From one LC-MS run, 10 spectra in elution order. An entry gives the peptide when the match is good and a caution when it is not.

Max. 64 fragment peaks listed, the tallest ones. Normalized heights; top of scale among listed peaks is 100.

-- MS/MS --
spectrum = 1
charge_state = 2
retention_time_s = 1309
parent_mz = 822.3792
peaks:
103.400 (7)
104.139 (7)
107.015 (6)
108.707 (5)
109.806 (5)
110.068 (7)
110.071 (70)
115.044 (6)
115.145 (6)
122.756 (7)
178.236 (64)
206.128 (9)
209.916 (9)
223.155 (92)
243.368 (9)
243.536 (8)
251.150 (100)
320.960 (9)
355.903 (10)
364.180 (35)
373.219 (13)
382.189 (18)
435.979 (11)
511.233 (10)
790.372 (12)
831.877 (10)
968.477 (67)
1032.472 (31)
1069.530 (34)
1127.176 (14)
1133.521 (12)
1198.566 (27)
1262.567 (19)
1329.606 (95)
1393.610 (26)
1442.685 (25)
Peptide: HLMETPANEM(+15.99)TPTR
Chance of being right: 85%
Alternative assignments: another sequence or form, probability 15%
Mods: oxidation on M10
Identified fragments:
- y3 +PTR, 373.219
- y9, 1032.472
- y10 +T, 1133.521
- y11 +E, 1262.567
- y12 +M, 1393.610
- b2 +HL, 251.150
- b3 +M, 382.189
- b4 +E, 511.233
- y9-CH4SO, 968.477
- y10-CH4SO, 1069.530
- y11-CH4SO, 1198.566
- y12-CH4SO, 1329.606
- y13-CH4SO, 1442.685
- b3-H2O, 364.180
- a2, 223.155
- immonium H, 110.071

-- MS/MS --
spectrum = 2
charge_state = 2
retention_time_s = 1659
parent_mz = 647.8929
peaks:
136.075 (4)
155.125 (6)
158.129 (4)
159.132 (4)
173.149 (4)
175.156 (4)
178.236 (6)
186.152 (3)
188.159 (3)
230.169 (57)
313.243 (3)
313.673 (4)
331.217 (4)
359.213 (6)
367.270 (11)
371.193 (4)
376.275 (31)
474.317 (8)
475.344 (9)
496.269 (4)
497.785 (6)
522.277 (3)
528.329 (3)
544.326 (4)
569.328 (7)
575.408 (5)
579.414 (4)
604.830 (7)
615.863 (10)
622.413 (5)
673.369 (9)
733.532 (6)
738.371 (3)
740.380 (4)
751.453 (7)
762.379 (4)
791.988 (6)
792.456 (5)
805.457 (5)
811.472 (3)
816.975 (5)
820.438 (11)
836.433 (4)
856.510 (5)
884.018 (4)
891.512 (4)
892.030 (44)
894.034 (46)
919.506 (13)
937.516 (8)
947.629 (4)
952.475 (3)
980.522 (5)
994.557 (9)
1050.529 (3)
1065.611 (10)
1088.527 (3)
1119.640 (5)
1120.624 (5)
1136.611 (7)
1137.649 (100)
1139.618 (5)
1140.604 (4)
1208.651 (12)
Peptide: (+229.16)-KGEEFVK(+229.16)
Chance of being right: 45%
Alternative assignments: K(+229.16)GEEFVK(+229.16), probability 30%; another sequence or form, probability 25%
Too few site-determining ions to place the modification firmly.
Identified fragments for the first candidate:
- y1 +K(+229.16), 376.275
- y2 +V, 475.344
- y3 +F, 622.413
- y4 +E, 751.453
- y6 +GE, 937.516
- b3 +(+229.16)-KGE, 544.326
- b4 +E, 673.369
- b5 +F, 820.438
- b6 +V, 919.506
- a6, 891.512
- intact tag, 230.169

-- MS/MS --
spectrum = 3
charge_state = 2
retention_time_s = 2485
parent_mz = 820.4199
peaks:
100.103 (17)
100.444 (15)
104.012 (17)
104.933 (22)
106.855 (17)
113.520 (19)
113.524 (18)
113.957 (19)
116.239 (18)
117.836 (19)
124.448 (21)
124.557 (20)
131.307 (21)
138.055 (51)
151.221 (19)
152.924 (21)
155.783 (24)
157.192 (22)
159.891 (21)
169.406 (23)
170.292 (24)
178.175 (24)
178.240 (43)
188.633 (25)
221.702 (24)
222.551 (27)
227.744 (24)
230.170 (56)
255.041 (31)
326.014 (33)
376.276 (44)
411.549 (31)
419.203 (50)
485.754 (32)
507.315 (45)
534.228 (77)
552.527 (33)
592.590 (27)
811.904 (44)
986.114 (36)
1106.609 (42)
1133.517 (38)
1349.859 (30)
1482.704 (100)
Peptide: RFDDAVVQSDMK(+229.16)
Chance of being right: 60%
Alternative assignments: another sequence or form, probability 40%
Identified fragments:
- y1 +K(+229.16), 376.276
- y2 +M, 507.315
- y8, 1106.609
- b3 +RFD, 419.203
- b4 +D, 534.228
- b10, 1133.517
- p-NH3^2, 811.904
- intact tag, 230.170

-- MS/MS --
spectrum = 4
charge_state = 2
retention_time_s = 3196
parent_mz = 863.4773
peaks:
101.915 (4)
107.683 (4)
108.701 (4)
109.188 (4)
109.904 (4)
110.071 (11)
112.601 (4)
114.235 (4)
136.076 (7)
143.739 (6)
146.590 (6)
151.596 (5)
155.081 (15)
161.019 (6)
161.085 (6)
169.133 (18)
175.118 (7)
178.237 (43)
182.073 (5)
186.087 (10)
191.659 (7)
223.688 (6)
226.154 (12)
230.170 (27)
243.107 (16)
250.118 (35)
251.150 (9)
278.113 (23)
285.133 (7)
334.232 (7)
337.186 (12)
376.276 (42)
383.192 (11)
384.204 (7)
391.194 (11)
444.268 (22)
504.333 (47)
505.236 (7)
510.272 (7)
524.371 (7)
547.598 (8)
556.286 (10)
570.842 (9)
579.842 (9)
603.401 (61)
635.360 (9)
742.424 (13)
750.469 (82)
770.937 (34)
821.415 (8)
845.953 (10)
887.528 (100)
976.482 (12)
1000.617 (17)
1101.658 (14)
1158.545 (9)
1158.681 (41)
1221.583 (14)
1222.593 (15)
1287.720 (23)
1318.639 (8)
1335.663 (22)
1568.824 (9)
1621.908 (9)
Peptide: GQGPVEGTIHFVQK(+229.16)
Chance of being right: 99%
Mods: a TMT 6/10/11-plex tag on K14
Identified fragments:
- y1 +K(+229.16), 376.276
- y2 +Q, 504.333
- y3 +V, 603.401
- y4 +F, 750.469
- y5 +H, 887.528
- y6 +I, 1000.617
- y7 +T, 1101.658
- y8 +G, 1158.681
- y8^2, 579.842
- y9 +E, 1287.720
- y11^2 +PV, 742.424
- y12^2 +G, 770.937
- b2 +GQ, 186.087
- b3 +G, 243.107
- b10, 976.482
- y8-H2O^2, 570.842
- y9-H2O^2, 635.360
- b9-H2O, 821.415
- internal-GP, 155.081
- internal-IH, 251.150
- internal-HF, 285.133
- internal-GPVE, 383.192
- internal-HFV, 384.204
- immonium H, 110.071
- intact tag, 230.170

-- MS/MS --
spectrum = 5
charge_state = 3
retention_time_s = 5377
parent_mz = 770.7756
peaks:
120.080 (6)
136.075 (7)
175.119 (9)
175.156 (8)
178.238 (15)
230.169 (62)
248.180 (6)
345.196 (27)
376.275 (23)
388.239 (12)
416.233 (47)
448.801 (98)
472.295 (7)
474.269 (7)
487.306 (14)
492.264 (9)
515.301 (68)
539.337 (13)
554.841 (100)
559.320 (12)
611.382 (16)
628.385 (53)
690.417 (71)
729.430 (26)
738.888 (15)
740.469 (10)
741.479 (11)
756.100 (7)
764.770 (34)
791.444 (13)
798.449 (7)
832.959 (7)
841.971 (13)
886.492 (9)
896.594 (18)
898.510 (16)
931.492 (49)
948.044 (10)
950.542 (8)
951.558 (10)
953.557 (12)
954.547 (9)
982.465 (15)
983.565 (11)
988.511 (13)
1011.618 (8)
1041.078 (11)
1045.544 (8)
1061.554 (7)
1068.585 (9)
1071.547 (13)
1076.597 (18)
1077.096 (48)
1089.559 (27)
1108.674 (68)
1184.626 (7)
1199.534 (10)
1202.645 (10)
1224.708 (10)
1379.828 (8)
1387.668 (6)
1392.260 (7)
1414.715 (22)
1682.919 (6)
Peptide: (+229.16)-DAVITSN(+0.98)GTLPDK(+229.16)YK(+229.16)
Chance of being right: 99%
Mods: a TMT 6/10/11-plex tag on the N-terminus, deamidation on N7, a TMT 6/10/11-plex tag on K13 and a TMT 6/10/11-plex tag on K15
Identified fragments:
- y1 +K(+229.16), 376.275
- y2 +Y, 539.337
- y3 +K(+229.16), 896.594
- y3^2, 448.801
- y4 +D, 1011.618
- y5 +P, 1108.674
- y5^2, 554.841
- y6^2 +L, 611.382
- y8 +GT, 1379.828
- y8^2, 690.417
- y10^2 +SN(+0.98), 791.444
- y11 +T, 1682.919
- y11^2, 841.971
- y12^2 +I, 898.510
- y13^2 +V, 948.044
- y14^2 +A, 983.565
- b1 +(+229.16)-D, 345.196
- b2 +A, 416.233
- b3 +V, 515.301
- b4 +I, 628.385
- b5 +T, 729.430
- b7 +SN(+0.98), 931.492
- b8 +G, 988.511
- b9 +T, 1089.559
- b10 +L, 1202.645
- b12 +PD, 1414.715
- b13^2 +K(+229.16), 886.492
- y11-H2O^2, 832.959
- b6-H2O, 798.449
- b9-H2O, 1071.547
- b10-H2O, 1184.626
- a2, 388.239
- a3, 487.306
- p-H2O^3, 764.770
- immonium Y, 136.075
- intact tag, 230.169

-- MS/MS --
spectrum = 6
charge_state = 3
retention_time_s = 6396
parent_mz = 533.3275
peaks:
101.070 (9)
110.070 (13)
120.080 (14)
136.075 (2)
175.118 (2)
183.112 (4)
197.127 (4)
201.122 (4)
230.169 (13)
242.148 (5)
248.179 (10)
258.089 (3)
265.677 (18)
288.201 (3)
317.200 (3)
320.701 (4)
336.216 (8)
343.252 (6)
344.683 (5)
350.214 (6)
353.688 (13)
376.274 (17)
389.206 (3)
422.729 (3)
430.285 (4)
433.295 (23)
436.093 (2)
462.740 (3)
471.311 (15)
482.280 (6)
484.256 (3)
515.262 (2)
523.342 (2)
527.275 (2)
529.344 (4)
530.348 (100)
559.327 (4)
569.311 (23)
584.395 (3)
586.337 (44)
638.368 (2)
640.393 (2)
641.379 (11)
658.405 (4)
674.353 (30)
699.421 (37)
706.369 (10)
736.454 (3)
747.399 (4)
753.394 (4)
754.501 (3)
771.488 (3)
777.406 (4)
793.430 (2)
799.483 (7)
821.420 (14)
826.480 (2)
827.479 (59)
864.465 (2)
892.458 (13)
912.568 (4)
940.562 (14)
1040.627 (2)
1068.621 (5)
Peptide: (+229.16)-LQN(+0.98)LQLQPGK(+229.16)
Chance of being right: 99%
Mods: a TMT 6/10/11-plex tag on the N-terminus, deamidation on N3 and a TMT 6/10/11-plex tag on K10
Identified fragments:
- y1 +K(+229.16), 376.274
- y2 +G, 433.295
- y3 +P, 530.348
- y3^2, 265.677
- y4 +Q, 658.405
- y5 +L, 771.488
- b1 +(+229.16)-L, 343.252
- b2 +Q, 471.311
- b3 +N(+0.98), 586.337
- b4 +L, 699.421
- b5 +Q, 827.479
- b6 +L, 940.562
- b7 +Q, 1068.621
- y4-H2O, 640.393
- y4-NH3, 641.379
- b3-NH3, 569.311
- a6, 912.568
- a7, 1040.627
- p^2, 799.483
- internal-LQ, 242.148
- immonium Q, 101.070
- intact tag, 230.169

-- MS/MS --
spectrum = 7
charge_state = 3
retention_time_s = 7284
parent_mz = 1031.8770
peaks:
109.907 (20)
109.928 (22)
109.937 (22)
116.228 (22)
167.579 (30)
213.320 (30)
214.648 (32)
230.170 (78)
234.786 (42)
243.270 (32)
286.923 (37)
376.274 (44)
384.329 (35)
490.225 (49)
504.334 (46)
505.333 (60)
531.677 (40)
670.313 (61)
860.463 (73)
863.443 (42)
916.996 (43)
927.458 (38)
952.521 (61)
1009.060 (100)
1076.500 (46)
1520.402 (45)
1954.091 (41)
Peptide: (+229.16)-SSSTGNLLDK(+229.16)EELALPPPDYGTSSR isolated at M+1
Chance of being right: 90%
Mods: a TMT 6/10/11-plex tag on the N-terminus and a TMT 6/10/11-plex tag on K10
Identified fragments:
- y6, 670.313
- y9^2 +PPD, 490.225
- y10 +P, 1076.500
- b12^2, 860.463
- b13^2 +L, 916.996
- b14^2 +A, 952.521
- b15^2 +L, 1009.060
- intact tag, 230.170

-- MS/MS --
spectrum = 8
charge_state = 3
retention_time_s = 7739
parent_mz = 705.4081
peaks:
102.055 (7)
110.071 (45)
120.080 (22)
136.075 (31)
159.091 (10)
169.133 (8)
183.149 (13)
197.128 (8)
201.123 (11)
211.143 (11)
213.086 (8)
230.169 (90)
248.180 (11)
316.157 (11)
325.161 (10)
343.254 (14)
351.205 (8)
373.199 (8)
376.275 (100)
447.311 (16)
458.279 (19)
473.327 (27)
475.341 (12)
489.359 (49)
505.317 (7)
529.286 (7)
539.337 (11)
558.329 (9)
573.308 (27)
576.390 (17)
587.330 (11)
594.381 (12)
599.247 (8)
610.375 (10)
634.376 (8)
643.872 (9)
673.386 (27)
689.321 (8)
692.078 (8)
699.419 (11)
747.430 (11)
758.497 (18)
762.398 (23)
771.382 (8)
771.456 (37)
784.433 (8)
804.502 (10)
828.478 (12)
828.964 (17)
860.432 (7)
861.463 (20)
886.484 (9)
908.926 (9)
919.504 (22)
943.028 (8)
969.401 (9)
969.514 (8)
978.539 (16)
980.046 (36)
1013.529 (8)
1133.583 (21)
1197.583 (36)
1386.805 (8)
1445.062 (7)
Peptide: (+229.16)-LDN(+0.98)NK(+229.16)ELSFFAK(+229.16)
Chance of being right: 98%
Mods: a TMT 6/10/11-plex tag on the N-terminus, deamidation on N3, a TMT 6/10/11-plex tag on K5 and a TMT 6/10/11-plex tag on K12
Identified fragments:
- y1 +K(+229.16), 376.275
- y2 +A, 447.311
- y3 +F, 594.381
- y5 +SF, 828.478
- y9^2, 771.456
- y10^2 +N(+0.98), 828.964
- y11^2 +D, 886.484
- b1 +(+229.16)-L, 343.254
- b2 +D, 458.279
- b3 +N(+0.98), 573.308
- b6^2 +NK(+229.16)E, 587.330
- b7^2 +L, 643.872
- b11-NH3^2, 861.463
- immonium E, 102.055
- immonium F, 120.080
- intact tag, 230.169

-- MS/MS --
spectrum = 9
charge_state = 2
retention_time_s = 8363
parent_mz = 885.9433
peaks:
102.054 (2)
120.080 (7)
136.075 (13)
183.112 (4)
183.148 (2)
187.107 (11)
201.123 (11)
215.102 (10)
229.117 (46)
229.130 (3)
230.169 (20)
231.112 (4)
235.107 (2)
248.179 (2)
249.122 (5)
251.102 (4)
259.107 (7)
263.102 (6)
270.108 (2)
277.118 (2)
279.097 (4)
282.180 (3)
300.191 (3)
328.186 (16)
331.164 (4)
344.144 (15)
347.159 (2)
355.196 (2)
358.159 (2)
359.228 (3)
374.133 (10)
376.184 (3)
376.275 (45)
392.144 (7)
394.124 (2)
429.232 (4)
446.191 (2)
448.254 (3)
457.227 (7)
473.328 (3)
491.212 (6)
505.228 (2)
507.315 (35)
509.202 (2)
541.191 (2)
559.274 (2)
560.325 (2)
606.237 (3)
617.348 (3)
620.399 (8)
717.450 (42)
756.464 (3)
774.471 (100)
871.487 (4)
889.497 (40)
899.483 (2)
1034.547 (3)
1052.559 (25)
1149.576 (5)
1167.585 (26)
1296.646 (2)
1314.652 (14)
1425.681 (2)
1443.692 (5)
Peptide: IDVEFDYDGPLMK(+229.16)
Chance of being right: 99%
Mods: a TMT 6/10/11-plex tag on K13
Identified fragments:
- y1 +K(+229.16), 376.275
- y2 +M, 507.315
- y3 +L, 620.399
- y4 +P, 717.450
- y5 +G, 774.471
- y6 +D, 889.497
- y7 +Y, 1052.559
- y8 +D, 1167.585
- y9 +F, 1314.652
- y10 +E, 1443.692
- b2 +ID, 229.117
- b3 +V, 328.186
- b4 +E, 457.227
- y6-H2O, 871.487
- y7-H2O, 1034.547
- y8-H2O, 1149.576
- y9-H2O, 1296.646
- y10-H2O, 1425.681
- a2, 201.123
- a3, 300.191
- a4, 429.232
- internal-DV-CO, 187.107
- internal-DV, 215.102
- internal-FD-CO, 235.107
- internal-EF-CO, 249.122
- internal-DY-CO, 251.102
- internal-EF-H2O, 259.107
- internal-FD, 263.102
- internal-DGP, 270.108
- internal-EF, 277.118
- internal-DY, 279.097
- internal-DVE, 344.144
- internal-EFD-H2O, 374.133
- internal-VEF, 376.184
- internal-EFD, 392.144
- internal-DYD, 394.124
- internal-DVEF, 491.212
- internal-FDYD, 541.191
- immonium E, 102.054
- immonium F, 120.080
- immonium Y, 136.075
- intact tag, 230.169

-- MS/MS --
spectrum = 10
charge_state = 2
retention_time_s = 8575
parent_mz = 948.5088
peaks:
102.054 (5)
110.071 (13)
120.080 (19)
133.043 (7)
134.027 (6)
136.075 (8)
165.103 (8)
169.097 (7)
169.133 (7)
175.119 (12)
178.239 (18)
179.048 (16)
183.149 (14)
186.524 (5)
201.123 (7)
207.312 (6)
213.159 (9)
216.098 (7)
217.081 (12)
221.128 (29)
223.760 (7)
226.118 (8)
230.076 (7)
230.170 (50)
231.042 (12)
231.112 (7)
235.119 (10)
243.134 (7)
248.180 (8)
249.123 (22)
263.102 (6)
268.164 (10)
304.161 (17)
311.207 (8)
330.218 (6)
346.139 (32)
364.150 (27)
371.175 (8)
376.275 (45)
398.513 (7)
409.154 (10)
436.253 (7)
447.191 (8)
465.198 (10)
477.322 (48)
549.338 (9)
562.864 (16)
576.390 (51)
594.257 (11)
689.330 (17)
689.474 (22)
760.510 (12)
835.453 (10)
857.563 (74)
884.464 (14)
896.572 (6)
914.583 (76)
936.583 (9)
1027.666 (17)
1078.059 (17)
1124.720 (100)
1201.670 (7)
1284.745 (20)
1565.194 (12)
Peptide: TFDTFC(+57.02)PLGPALVTK(+229.16)
Chance of being right: 99%
Mods: carbamidomethylation on C6 and a TMT 6/10/11-plex tag on K15
Identified fragments:
- y1 +K(+229.16), 376.275
- y2 +T, 477.322
- y3 +V, 576.390
- y4 +L, 689.474
- y5 +A, 760.510
- y6 +P, 857.563
- y7 +G, 914.583
- y8 +L, 1027.666
- y9 +P, 1124.720
- y9^2, 562.864
- y10 +C(+57.02), 1284.745
- b2 +TF, 249.123
- b3 +D, 364.150
- b4 +T, 465.198
- y7-H2O, 896.572
- b2-H2O, 231.112
- b3-H2O, 346.139
- b4-H2O, 447.191
- b5-H2O, 594.257
- a2, 221.128
- internal-PA, 169.097
- internal-VT, 201.123
- internal-LV, 213.159
- internal-DT, 217.081
- internal-GPA, 226.118
- internal-FD, 263.102
- internal-PLG, 268.164
- internal-C(+57.02)PL, 371.175
- internal-TFC(+57.02), 409.154
- internal-PLGPA, 436.253
- internal-PLGPAL, 549.338
- immonium F, 120.080
- immonium C(cam), 133.043
- intact tag, 230.170

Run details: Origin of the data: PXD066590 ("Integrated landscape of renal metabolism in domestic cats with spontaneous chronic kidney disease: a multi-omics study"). The sample under study is from Felis catus. Recorded for this sample: material: kidney cortex. Digested with trypsin. Data were collected on Orbitrap Fusion Lumos.